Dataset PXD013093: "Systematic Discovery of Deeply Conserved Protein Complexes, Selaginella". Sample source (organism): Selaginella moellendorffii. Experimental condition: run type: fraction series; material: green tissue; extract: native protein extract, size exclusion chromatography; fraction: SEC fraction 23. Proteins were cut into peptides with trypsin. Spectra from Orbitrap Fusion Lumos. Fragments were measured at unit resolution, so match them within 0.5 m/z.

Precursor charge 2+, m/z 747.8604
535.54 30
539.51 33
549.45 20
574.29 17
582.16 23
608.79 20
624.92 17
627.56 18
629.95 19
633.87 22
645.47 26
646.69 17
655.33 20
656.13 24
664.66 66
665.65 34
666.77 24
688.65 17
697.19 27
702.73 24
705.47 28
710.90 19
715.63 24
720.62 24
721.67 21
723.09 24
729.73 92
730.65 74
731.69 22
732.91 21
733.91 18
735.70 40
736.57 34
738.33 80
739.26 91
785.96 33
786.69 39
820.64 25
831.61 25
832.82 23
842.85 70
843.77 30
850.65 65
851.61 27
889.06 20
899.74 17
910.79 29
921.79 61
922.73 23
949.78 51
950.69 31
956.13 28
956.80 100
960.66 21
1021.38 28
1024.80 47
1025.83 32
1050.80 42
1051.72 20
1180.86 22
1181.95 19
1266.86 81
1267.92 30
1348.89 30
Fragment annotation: 535.54 y4+; 664.66 y5+ +E; 850.65 y6+ +W; 921.79 y7+ +A; 1050.80 y8+ +E; 1266.86 y10+ +SE; 645.47 b6+; 831.61 b7+ +W; 960.66 b8+ +E; 1348.89 b11+ +QFL; 627.56 b6-H2O+; 739.26 precursor-H2O++; 665.65 y5+ isotope; 851.61 y6+ isotope; 922.73 y7+ isotope; 1051.72 y8+ isotope; 1267.92 y10+ isotope
Ranking:
  VESEEAWEQFLK: very strong
Mods: none
Formula: C68H99N15O23
Bond coverage: 7 of 11
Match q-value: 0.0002